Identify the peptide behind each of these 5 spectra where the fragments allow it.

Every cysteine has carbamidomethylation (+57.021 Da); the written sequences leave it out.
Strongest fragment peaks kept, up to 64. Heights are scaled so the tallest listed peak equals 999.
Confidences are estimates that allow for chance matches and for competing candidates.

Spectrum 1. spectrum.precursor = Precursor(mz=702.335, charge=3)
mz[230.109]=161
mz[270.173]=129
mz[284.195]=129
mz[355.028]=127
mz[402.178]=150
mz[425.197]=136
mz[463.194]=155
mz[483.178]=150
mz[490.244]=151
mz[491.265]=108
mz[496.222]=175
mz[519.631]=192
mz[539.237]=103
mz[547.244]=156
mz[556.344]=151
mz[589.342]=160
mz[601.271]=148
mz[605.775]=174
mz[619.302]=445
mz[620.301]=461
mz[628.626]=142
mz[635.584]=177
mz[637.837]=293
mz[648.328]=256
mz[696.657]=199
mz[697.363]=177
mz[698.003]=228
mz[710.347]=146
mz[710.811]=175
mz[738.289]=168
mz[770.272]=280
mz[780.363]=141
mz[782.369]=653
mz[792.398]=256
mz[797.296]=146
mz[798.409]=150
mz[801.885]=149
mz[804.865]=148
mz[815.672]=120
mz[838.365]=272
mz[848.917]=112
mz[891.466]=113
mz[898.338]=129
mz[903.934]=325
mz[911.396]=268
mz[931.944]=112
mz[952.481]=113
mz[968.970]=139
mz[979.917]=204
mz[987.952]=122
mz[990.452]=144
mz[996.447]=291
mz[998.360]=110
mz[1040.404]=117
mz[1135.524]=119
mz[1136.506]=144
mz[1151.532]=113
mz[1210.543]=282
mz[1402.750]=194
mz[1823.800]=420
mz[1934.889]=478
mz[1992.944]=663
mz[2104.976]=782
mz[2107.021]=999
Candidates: {"LGINTWHDESGIYANSEAK": "fairly confident"}
PTMs: none; Calculated monoisotopic mass: 2103.9861 Da; Explained intensity: 33%; Protein: Cilia- and flagella-associated protein 95 (Cfap95, Q9CQC3); Neutral mass: 2103.983 Da; Residues the ladder does not order: N4-W6, H7-S10, A14-K19
Interpreted peaks:
mz[230.109]=161 [unassigned]
mz[270.173]=129 [unassigned]
mz[284.195]=129 [b3]
mz[355.028]=127 [unassigned]
mz[402.178]=150 [NTW internal]
mz[425.197]=136 [unassigned]
mz[463.194]=155 [unassigned]
mz[483.178]=150 [unassigned]
mz[490.244]=151 [unassigned]
mz[491.265]=108 [unassigned]
mz[496.222]=175 [unassigned]
mz[519.631]=192 [unassigned]
mz[539.237]=103 [NTWH internal]
mz[547.244]=156 [unassigned]
mz[556.344]=151 [unassigned]
mz[589.342]=160 [unassigned]
mz[601.271]=148 [unassigned]
mz[605.775]=174 [b11^2+]
mz[619.302]=445 [y6]
mz[620.301]=461 [unassigned]
mz[628.626]=142 [unassigned]
mz[635.584]=177 [unassigned]
mz[637.837]=293 [unassigned]
mz[648.328]=256 [unassigned]
mz[696.657]=199 [precursor-17^3+]
mz[697.363]=177 [unassigned]
mz[698.003]=228 [unassigned]
mz[710.347]=146 [unassigned]
mz[710.811]=175 [y13^2+]
mz[738.289]=168 [unassigned]
mz[770.272]=280 [unassigned]
mz[780.363]=141 [unassigned]
mz[782.369]=653 [y7]
mz[792.398]=256 [unassigned]
mz[797.296]=146 [unassigned]
mz[798.409]=150 [unassigned]
mz[801.885]=149 [unassigned]
mz[804.865]=148 [unassigned]
mz[815.672]=120 [unassigned]
mz[838.365]=272 [unassigned]
mz[848.917]=112 [unassigned]
mz[891.466]=113 [unassigned]
mz[898.338]=129 [unassigned]
mz[903.934]=325 [unassigned]
mz[911.396]=268 [y16^2+]
mz[931.944]=112 [unassigned]
mz[952.481]=113 [y9]
mz[968.970]=139 [unassigned]
mz[979.917]=204 [unassigned]
mz[987.952]=122 [y18-17^2+]
mz[990.452]=144 [unassigned]
mz[996.447]=291 [y18^2+]
mz[998.360]=110 [unassigned]
mz[1040.404]=117 [unassigned]
mz[1135.524]=119 [b10-18]
mz[1136.506]=144 [b10-17]
mz[1151.532]=113 [y11-17]
mz[1210.543]=282 [b11]
mz[1402.750]=194 [unassigned]
mz[1823.800]=420 [unassigned]
mz[1934.889]=478 [y17]
mz[1992.944]=663 [unassigned]
mz[2104.976]=782 [precursor]
mz[2107.021]=999 [unassigned]

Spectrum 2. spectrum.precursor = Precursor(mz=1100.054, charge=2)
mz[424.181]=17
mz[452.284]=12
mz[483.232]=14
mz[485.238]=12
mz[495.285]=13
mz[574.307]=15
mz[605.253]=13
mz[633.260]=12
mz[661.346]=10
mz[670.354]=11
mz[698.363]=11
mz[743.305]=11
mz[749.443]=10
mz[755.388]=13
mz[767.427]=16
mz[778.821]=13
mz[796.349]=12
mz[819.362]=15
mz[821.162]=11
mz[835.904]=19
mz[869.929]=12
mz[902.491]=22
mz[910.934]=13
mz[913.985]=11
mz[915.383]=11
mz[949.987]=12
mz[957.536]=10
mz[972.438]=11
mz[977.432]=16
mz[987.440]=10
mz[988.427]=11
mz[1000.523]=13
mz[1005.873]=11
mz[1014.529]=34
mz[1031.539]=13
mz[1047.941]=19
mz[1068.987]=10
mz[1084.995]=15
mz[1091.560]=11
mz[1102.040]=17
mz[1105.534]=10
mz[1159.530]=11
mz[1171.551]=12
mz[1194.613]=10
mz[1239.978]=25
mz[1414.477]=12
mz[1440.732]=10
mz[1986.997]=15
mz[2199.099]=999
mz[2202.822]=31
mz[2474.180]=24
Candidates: {"GDSGGPLLCAGIAQGIASYVHR": "tentative"}
Neutral mass: 2198.093 Da
Interpreted peaks:
mz[424.181]=17 [unassigned]
mz[452.284]=12 [unassigned]
mz[483.232]=14 [unassigned]
mz[485.238]=12 [unassigned]
mz[495.285]=13 [unassigned]
mz[574.307]=15 [y4]
mz[605.253]=13 [unassigned]
mz[633.260]=12 [unassigned]
mz[661.346]=10 [y5]
mz[670.354]=11 [unassigned]
mz[698.363]=11 [unassigned]
mz[743.305]=11 [unassigned]
mz[749.443]=10 [unassigned]
mz[755.388]=13 [unassigned]
mz[767.427]=16 [unassigned]
mz[778.821]=13 [unassigned]
mz[796.349]=12 [unassigned]
mz[819.362]=15 [unassigned]
mz[821.162]=11 [unassigned]
mz[835.904]=19 [unassigned]
mz[869.929]=12 [unassigned]
mz[902.491]=22 [y8]
mz[910.934]=13 [unassigned]
mz[913.985]=11 [unassigned]
mz[915.383]=11 [unassigned]
mz[949.987]=12 [unassigned]
mz[957.536]=10 [unassigned]
mz[972.438]=11 [unassigned]
mz[977.432]=16 [unassigned]
mz[987.440]=10 [unassigned]
mz[988.427]=11 [unassigned]
mz[1000.523]=13 [unassigned]
mz[1005.873]=11 [unassigned]
mz[1014.529]=34 [unassigned]
mz[1031.539]=13 [unassigned]
mz[1047.941]=19 [unassigned]
mz[1068.987]=10 [unassigned]
mz[1084.995]=15 [unassigned]
mz[1091.560]=11 [precursor-17^2+]
mz[1102.040]=17 [unassigned]
mz[1105.534]=10 [unassigned]
mz[1159.530]=11 [unassigned]
mz[1171.551]=12 [unassigned]
mz[1194.613]=10 [unassigned]
mz[1239.978]=25 [unassigned]
mz[1414.477]=12 [unassigned]
mz[1440.732]=10 [unassigned]
mz[1986.997]=15 [unassigned]
mz[2199.099]=999 [precursor]
mz[2202.822]=31 [unassigned]
mz[2474.180]=24 [unassigned]

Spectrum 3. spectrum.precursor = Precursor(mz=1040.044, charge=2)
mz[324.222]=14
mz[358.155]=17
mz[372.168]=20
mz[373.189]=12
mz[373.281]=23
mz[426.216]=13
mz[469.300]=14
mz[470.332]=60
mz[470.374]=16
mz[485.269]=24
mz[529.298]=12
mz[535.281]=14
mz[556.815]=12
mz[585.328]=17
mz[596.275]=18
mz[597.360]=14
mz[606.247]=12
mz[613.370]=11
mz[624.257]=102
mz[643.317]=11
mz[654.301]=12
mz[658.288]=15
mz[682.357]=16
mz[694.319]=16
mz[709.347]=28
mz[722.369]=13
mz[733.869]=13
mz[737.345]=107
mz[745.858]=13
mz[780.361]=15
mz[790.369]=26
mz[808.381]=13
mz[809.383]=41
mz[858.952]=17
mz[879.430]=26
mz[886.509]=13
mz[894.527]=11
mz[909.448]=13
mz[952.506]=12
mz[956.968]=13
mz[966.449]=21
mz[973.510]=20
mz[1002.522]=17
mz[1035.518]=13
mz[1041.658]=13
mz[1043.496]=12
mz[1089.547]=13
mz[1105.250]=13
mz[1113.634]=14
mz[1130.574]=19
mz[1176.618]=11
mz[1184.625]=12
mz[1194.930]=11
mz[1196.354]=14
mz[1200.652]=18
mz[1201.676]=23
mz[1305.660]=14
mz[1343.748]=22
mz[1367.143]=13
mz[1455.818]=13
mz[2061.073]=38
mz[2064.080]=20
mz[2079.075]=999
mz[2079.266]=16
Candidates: {"EDLEHLAASLDGAWTPLLK": "fairly confident"}
PTMs: none; Calculated monoisotopic mass: 2078.0684 Da; Explained intensity: 66%; Neutral mass: 2078.073 Da; Residues the ladder does not order: E1-L3, E4-H5, L10-T15, L17-K19
Interpreted peaks:
mz[324.222]=14 [unassigned]
mz[358.155]=17 [b3]
mz[372.168]=20 [unassigned]
mz[373.189]=12 [unassigned]
mz[373.281]=23 [y3]
mz[426.216]=13 [unassigned]
mz[469.300]=14 [unassigned]
mz[470.332]=60 [y4]
mz[470.374]=16 [unassigned]
mz[485.269]=24 [unassigned]
mz[529.298]=12 [unassigned]
mz[535.281]=14 [unassigned]
mz[556.815]=12 [unassigned]
mz[585.328]=17 [unassigned]
mz[596.275]=18 [unassigned]
mz[597.360]=14 [unassigned]
mz[606.247]=12 [b5-18]
mz[613.370]=11 [unassigned]
mz[624.257]=102 [b5]
mz[643.317]=11 [unassigned]
mz[654.301]=12 [unassigned]
mz[658.288]=15 [unassigned]
mz[682.357]=16 [unassigned]
mz[694.319]=16 [unassigned]
mz[709.347]=28 [a6]
mz[722.369]=13 [unassigned]
mz[733.869]=13 [unassigned]
mz[737.345]=107 [b6]
mz[745.858]=13 [unassigned]
mz[780.361]=15 [unassigned]
mz[790.369]=26 [b7-18]
mz[808.381]=13 [b7]
mz[809.383]=41 [unassigned]
mz[858.952]=17 [unassigned]
mz[879.430]=26 [b8]
mz[886.509]=13 [unassigned]
mz[894.527]=11 [unassigned]
mz[909.448]=13 [unassigned]
mz[952.506]=12 [unassigned]
mz[956.968]=13 [unassigned]
mz[966.449]=21 [b9]
mz[973.510]=20 [unassigned]
mz[1002.522]=17 [unassigned]
mz[1035.518]=13 [unassigned]
mz[1041.658]=13 [unassigned]
mz[1043.496]=12 [unassigned]
mz[1089.547]=13 [unassigned]
mz[1105.250]=13 [unassigned]
mz[1113.634]=14 [y10]
mz[1130.574]=19 [unassigned]
mz[1176.618]=11 [unassigned]
mz[1184.625]=12 [unassigned]
mz[1194.930]=11 [unassigned]
mz[1196.354]=14 [unassigned]
mz[1200.652]=18 [y11]
mz[1201.676]=23 [unassigned]
mz[1305.660]=14 [unassigned]
mz[1343.748]=22 [unassigned]
mz[1367.143]=13 [unassigned]
mz[1455.818]=13 [y14]
mz[2061.073]=38 [unassigned]
mz[2064.080]=20 [unassigned]
mz[2079.075]=999 [precursor]
mz[2079.266]=16 [unassigned]

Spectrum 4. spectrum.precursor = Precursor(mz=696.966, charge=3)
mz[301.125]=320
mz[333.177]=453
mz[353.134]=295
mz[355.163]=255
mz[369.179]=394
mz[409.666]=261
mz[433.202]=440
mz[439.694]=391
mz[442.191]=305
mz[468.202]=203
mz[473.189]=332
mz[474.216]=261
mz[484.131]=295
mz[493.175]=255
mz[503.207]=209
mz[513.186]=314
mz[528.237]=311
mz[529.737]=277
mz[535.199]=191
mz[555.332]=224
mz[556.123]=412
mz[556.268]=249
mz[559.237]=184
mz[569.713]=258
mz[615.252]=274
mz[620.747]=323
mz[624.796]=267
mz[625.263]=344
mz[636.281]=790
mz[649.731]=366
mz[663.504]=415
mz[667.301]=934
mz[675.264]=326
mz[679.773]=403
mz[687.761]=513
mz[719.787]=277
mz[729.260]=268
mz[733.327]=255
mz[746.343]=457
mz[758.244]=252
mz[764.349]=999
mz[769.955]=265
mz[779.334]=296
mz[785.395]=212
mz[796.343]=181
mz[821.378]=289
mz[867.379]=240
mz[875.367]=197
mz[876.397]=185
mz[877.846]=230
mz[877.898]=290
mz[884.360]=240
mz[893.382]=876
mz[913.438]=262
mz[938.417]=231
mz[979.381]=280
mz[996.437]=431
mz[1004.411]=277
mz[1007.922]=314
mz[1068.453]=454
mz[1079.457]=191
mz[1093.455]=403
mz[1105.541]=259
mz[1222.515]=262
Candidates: {"GPSEAPQEAEAEEGATSDGEK": "fairly confident"}
PTMs: none; Calculated monoisotopic mass: 2087.8767 Da; Explained intensity: 30%; Protein: A-kinase anchor protein 12 (Akap12, Q9WTQ5); Neutral mass: 2087.876 Da; Residues the ladder does not order: G1-A5, P6-Q7, A11-E12, G14-A15, T16-D18, G19-K21
Interpreted peaks:
mz[301.125]=320 [unassigned]
mz[333.177]=453 [y3]
mz[353.134]=295 [unassigned]
mz[355.163]=255 [unassigned]
mz[369.179]=394 [unassigned]
mz[409.666]=261 [unassigned]
mz[433.202]=440 [unassigned]
mz[439.694]=391 [unassigned]
mz[442.191]=305 [b5]
mz[468.202]=203 [unassigned]
mz[473.189]=332 [unassigned]
mz[474.216]=261 [unassigned]
mz[484.131]=295 [unassigned]
mz[493.175]=255 [unassigned]
mz[503.207]=209 [y10-17^2+]
mz[513.186]=314 [unassigned]
mz[528.237]=311 [unassigned]
mz[529.737]=277 [unassigned]
mz[535.199]=191 [unassigned]
mz[555.332]=224 [unassigned]
mz[556.123]=412 [unassigned]
mz[556.268]=249 [unassigned]
mz[559.237]=184 [unassigned]
mz[569.713]=258 [unassigned]
mz[615.252]=274 [unassigned]
mz[620.747]=323 [unassigned]
mz[624.796]=267 [unassigned]
mz[625.263]=344 [unassigned]
mz[636.281]=790 [y6]
mz[649.731]=366 [unassigned]
mz[663.504]=415 [unassigned]
mz[667.301]=934 [b7]
mz[675.264]=326 [unassigned]
mz[679.773]=403 [unassigned]
mz[687.761]=513 [unassigned]
mz[719.787]=277 [unassigned]
mz[729.260]=268 [unassigned]
mz[733.327]=255 [unassigned]
mz[746.343]=457 [unassigned]
mz[758.244]=252 [unassigned]
mz[764.349]=999 [y8]
mz[769.955]=265 [unassigned]
mz[779.334]=296 [unassigned]
mz[785.395]=212 [unassigned]
mz[796.343]=181 [b8]
mz[821.378]=289 [unassigned]
mz[867.379]=240 [b9]
mz[875.367]=197 [y9-18]
mz[876.397]=185 [unassigned]
mz[877.846]=230 [unassigned]
mz[877.898]=290 [unassigned]
mz[884.360]=240 [unassigned]
mz[893.382]=876 [y9]
mz[913.438]=262 [unassigned]
mz[938.417]=231 [unassigned]
mz[979.381]=280 [unassigned]
mz[996.437]=431 [unassigned]
mz[1004.411]=277 [y10-18]
mz[1007.922]=314 [y20-17^2+]
mz[1068.453]=454 [unassigned]
mz[1079.457]=191 [unassigned]
mz[1093.455]=403 [y11]
mz[1105.541]=259 [unassigned]
mz[1222.515]=262 [y12]

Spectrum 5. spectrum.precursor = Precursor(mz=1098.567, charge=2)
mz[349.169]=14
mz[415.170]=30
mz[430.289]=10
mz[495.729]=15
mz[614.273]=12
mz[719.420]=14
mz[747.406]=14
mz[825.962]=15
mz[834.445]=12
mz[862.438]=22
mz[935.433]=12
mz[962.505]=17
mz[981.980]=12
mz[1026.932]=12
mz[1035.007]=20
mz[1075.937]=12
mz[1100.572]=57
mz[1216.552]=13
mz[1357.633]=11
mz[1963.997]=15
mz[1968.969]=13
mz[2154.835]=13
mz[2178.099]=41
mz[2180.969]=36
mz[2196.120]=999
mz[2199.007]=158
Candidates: {"KVICFVDVSTLNVEDKDSK": "tentative"}
Neutral mass: 2195.119 Da
Interpreted peaks:
mz[349.169]=14 [y3]
mz[415.170]=30 [unassigned]
mz[430.289]=10 [unassigned]
mz[495.729]=15 [unassigned]
mz[614.273]=12 [unassigned]
mz[719.420]=14 [unassigned]
mz[747.406]=14 [unassigned]
mz[825.962]=15 [unassigned]
mz[834.445]=12 [unassigned]
mz[862.438]=22 [b7]
mz[935.433]=12 [unassigned]
mz[962.505]=17 [unassigned]
mz[981.980]=12 [b17^2+]
mz[1026.932]=12 [unassigned]
mz[1035.007]=20 [unassigned]
mz[1075.937]=12 [unassigned]
mz[1100.572]=57 [unassigned]
mz[1216.552]=13 [unassigned]
mz[1357.633]=11 [unassigned]
mz[1963.997]=15 [unassigned]
mz[1968.969]=13 [y17]
mz[2154.835]=13 [unassigned]
mz[2178.099]=41 [unassigned]
mz[2180.969]=36 [unassigned]
mz[2196.120]=999 [precursor]
mz[2199.007]=158 [unassigned]

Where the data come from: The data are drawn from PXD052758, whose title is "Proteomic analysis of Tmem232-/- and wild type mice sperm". Taxonomy: Mus musculus. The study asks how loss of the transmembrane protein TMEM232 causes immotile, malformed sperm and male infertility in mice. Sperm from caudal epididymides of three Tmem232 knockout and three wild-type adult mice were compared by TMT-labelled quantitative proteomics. enzyme=trypsin. MS instrument: timsTOF Pro. Fragment m/z values are singly charged equivalents where a charge could be assigned, and as recorded otherwise.